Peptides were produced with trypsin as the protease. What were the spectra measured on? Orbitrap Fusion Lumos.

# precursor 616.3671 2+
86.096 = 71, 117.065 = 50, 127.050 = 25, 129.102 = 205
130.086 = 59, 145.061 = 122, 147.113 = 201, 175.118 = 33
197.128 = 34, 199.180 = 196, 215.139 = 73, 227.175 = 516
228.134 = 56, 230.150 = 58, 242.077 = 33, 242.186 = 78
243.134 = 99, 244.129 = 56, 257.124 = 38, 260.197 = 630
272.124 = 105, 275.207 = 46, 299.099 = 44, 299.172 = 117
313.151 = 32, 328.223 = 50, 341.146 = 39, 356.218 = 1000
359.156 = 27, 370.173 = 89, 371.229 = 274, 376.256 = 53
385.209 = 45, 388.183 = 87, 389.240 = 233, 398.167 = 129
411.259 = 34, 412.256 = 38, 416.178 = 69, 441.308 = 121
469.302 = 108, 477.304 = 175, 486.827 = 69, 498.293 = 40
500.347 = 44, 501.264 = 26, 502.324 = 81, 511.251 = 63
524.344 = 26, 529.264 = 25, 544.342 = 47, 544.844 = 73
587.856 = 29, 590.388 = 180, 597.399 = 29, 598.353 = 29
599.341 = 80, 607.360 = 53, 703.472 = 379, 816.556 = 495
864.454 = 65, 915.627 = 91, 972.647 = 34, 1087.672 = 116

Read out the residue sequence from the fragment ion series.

A neutral mass of 1230.720 Da follows from the precursor at m/z 616.3671 with charge 2+.

The y-ion series, read from the C-terminus, with a start of 19.018 (water plus a proton):
y1 147.113: +128.095 = K
y2 275.207: +128.094 = K
y3 376.256: +101.049 = T
y4 477.304: +101.048 = T
y5 590.388: +113.084 = L/I
y6 703.472: +113.084 = L/I
y7 816.556: +113.084 = L/I
y8 915.627: +99.071 = V
y9 972.647: +57.020 = G
y10 1087.672: +115.025 = perhaps D
The whole peptide (MH+) lies 144.05 above the last y ion, matching a gap consistent with G + S

The b-ion series, read from the N-terminus, with a start of 1.007 (one proton):
b2 145.061: +144.054 = a gap consistent with G + S
b ion 416.178: +271.117 = a gap consistent with D + R
b ion 529.264: +113.086 = L/I

Together the steps give [gap 144.054][gap 115.025]GVLLLTTKK, with each open stretch written as its mass. Any L could be I.

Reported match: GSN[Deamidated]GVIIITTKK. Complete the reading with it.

144.054 = GS (calculated 144.053)
115.025 = N[Deamidated] (calculated 115.027)
The peptide's calculated mass is 1230.718 Da.

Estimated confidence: 0.99
Fragment matches:
m/z 86.096: imm(L/I)
m/z 117.065: a2
m/z 127.050: b2-18
m/z 129.102: y1-18
m/z 130.086: y1-17
m/z 145.061: b2
m/z 147.113: y1
m/z 242.077: b3-18
m/z 272.124: internal-N[Deamidated]GV
m/z 275.207: y2
m/z 299.099: b4-18
m/z 328.223: internal-IIT
m/z 359.156: internal-SN[Deamidated]GV
m/z 376.256: y3
m/z 385.209: internal-N[Deamidated]GVI
m/z 388.183: a5
m/z 398.167: b5-18
m/z 416.178: b5
m/z 441.308: internal-IIIT
m/z 477.304: y4
m/z 486.827: y9^2
m/z 501.264: a6
m/z 511.251: b6-18
m/z 529.264: b6
m/z 544.342: y10^2
m/z 587.856: y11^2
m/z 590.388: y5
m/z 607.360: prec-18^2
m/z 703.472: y6
m/z 816.556: y7
m/z 915.627: y8
m/z 972.647: y9
m/z 1087.672: y10